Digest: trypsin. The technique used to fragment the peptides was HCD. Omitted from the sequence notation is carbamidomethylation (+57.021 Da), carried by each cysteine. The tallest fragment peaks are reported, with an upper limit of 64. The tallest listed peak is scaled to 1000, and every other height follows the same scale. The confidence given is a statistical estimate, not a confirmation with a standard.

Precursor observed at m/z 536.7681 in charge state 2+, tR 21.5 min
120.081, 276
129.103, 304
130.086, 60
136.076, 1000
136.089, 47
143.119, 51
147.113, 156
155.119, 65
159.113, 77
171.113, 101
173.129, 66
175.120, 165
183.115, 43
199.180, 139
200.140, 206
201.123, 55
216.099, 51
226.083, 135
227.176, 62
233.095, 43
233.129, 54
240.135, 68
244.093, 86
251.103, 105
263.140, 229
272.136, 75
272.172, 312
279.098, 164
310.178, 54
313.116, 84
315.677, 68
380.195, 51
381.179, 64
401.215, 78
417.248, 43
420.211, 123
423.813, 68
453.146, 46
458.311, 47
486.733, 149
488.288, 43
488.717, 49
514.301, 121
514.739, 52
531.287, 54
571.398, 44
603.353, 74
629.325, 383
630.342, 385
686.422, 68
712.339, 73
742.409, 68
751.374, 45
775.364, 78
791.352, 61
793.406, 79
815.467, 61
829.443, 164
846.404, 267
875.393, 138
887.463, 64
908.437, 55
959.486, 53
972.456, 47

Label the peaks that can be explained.
175.120 -> y1+ +R, 272.172 -> y2+ +P, 401.215 -> y3+ +E, 514.301 -> y4+ +I, 629.325 -> y5+ +D, 742.409 -> y6+ +I, 829.443 -> y7+ +S, 244.093 -> b2+ +EN, 226.083 -> b2-H2O+, 313.116 -> b3-H2O+, 216.099 -> a2+

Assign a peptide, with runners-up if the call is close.
ENSIDIEPR
How sure: 0.99

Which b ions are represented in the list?
b2.